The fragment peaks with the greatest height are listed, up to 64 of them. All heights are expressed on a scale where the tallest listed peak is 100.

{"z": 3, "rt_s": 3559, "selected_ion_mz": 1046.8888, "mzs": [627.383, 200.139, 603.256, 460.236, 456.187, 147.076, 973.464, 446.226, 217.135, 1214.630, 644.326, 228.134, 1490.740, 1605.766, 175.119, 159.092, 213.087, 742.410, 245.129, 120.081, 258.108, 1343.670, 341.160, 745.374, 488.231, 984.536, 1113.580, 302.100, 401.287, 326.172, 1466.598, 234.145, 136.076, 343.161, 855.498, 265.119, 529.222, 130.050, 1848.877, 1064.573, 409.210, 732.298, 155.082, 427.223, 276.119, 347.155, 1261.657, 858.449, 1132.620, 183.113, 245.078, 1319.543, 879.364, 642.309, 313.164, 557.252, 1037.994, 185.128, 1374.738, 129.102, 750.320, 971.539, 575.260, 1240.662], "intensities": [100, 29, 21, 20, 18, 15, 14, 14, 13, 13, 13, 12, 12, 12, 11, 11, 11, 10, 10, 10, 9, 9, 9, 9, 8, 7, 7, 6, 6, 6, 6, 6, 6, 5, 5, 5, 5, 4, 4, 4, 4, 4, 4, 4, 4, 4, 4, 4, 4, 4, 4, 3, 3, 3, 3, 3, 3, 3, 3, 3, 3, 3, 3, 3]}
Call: NIDEGIQQIAIDLIHDHEILLTPTPDSK, 0.90
PTMs: none
Molecular formula: C138H224N36O47
Matched intensity: 19%
Backbone bonds with an ion: 11 of 27
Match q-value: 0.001
Observed mass: 3137.645 Da
Stretches of unproven order: N1-I2, E4-G5, Q7-I9, A10-I19, P23-T24, P25-D26, S27-K28
Fragment assignments:
234.15 → y2 +SK
446.23 → y4 +PD
644.33 → y6 +PT
745.37 → y7 +T
858.45 → y8 +L
971.54 → y9 +L
1064.57 → y19²⁺
228.13 → b2 +NI
343.16 → b3 +D
529.22 → b5 +EG
642.31 → b6 +I
129.10 → y1-H2O
1240.66 → y22-NH3²⁺
200.14 → a2

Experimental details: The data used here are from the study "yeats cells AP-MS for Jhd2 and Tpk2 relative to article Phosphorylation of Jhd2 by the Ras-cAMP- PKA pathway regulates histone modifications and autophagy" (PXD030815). Sampled organism(s): Saccharomyces cerevisiae. Sample conditions: material: affinity-purified protein complexes from cell lysate; medium: YPD rich medium; time: grown to OD600 1.0; extract: anti-FLAG or IgG bead affinity purification, on-bead trypsin digest. Proteolytic enzyme: trypsin. MS2 spectra: HCD, acquired on Q Exactive HF.